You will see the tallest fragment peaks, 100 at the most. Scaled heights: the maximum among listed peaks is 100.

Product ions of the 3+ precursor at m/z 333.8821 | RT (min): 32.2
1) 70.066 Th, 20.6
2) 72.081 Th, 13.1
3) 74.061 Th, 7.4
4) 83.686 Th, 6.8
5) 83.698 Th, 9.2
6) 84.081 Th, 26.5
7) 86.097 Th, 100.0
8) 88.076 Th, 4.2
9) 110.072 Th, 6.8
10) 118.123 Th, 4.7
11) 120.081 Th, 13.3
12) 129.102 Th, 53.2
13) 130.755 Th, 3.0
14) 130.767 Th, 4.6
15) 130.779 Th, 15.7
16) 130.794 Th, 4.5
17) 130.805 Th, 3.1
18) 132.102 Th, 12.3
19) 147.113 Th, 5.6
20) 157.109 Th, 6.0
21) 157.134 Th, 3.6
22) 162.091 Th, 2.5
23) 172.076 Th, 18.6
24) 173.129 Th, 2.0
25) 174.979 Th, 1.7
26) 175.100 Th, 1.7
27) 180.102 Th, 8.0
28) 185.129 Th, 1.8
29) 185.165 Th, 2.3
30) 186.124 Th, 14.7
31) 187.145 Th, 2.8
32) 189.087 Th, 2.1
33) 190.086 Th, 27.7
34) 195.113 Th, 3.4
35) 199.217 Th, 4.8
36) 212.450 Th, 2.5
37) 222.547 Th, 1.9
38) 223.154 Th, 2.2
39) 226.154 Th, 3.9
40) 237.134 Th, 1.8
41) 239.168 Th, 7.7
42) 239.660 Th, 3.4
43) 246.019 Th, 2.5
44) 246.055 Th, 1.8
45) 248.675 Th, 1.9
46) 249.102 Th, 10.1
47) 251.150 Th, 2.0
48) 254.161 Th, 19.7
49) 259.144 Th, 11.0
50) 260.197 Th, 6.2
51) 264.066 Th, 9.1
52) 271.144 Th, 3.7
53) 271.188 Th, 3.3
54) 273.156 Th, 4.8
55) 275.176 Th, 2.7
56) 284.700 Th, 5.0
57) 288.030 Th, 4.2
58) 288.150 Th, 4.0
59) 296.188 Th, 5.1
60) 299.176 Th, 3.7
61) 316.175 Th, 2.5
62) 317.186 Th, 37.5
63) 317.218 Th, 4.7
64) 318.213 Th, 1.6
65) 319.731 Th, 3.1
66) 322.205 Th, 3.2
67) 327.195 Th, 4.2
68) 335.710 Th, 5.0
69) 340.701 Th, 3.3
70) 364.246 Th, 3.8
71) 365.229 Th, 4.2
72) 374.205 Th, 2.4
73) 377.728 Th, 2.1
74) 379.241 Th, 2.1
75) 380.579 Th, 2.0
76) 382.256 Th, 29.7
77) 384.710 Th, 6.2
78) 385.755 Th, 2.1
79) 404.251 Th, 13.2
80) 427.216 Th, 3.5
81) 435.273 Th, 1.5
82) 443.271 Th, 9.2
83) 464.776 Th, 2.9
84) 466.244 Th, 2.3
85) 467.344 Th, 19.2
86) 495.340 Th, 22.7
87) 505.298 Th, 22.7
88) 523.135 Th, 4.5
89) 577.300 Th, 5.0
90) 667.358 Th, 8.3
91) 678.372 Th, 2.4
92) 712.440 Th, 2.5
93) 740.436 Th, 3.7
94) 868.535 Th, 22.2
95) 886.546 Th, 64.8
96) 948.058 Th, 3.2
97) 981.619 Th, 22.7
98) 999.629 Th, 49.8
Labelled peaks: y1 = 132.102 | y2 = 260.197 | y3 = 317.218 | y4 = 404.251 | y5 = 505.298 | b2 = 254.161 | b3 = 382.256 | b4 = 495.340 | b7 = 740.436 | b8 = 868.535 | b2-NH3 = 237.134 | b3-H2O = 364.246 | b3-NH3 = 365.229 | b4-H2O++ = 239.168 | b4-NH3++ = 239.660 | a4 = 467.344 | precursor = 999.629 | internal SGK = 273.156 | internal TSGK = 374.205 | Imm-P = 70.066 | Imm-T = 74.061 | Imm-K-NH3 = 84.081 | Imm-L/I = 86.097
Plausible peptides:
  RPKLTSGKL, confident, 99%
Modifications: none; Precursor error: +0.8 ppm; Bond coverage: 7 of 8; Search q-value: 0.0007; Precursor neutral mass: 998.624 Da; Order taken from the database: R1-P2

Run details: Source species: Homo sapiens. Take into account that no protease digestion was applied to these peptides. Instrument = orbitrap.